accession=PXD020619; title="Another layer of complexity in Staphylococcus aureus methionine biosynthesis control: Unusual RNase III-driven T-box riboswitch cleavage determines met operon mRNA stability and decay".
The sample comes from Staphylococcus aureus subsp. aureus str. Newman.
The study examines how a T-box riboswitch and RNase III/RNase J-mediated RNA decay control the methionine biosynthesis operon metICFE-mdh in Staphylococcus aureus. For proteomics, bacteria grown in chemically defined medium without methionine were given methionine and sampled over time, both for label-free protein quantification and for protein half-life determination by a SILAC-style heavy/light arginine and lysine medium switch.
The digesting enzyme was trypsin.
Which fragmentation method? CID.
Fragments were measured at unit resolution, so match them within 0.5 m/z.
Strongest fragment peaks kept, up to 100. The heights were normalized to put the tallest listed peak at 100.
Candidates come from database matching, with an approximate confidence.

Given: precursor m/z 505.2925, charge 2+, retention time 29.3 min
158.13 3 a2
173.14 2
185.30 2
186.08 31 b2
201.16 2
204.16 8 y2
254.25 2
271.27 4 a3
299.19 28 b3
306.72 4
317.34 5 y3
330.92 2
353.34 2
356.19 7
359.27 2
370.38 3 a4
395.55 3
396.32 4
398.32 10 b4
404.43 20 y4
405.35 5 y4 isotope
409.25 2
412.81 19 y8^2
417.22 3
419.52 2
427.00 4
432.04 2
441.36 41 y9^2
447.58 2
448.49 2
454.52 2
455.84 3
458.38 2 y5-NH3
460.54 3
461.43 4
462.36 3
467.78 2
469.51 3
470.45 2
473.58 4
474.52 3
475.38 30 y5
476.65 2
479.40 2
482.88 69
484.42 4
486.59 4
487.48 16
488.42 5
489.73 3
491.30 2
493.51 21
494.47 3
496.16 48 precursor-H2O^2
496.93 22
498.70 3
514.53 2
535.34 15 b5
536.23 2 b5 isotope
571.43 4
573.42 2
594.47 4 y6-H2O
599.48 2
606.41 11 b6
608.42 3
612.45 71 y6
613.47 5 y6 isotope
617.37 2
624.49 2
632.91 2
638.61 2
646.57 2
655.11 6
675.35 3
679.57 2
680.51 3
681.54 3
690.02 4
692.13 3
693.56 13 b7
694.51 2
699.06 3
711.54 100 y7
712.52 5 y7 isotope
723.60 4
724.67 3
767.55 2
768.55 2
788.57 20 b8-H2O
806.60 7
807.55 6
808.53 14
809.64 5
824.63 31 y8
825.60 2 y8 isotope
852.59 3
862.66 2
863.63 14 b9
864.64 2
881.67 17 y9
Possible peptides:
1. (+57.02)-AGIVHASIGK: highly likely
Calculated monoisotopic mass: 1008.5716 Da | Precursor error: -1.2 ppm | Explained intensity: 63% | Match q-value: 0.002 | From protein: Large ribosomal subunit protein uL1 (rplA, A6QEJ0) | Observed mass: 1008.570 Da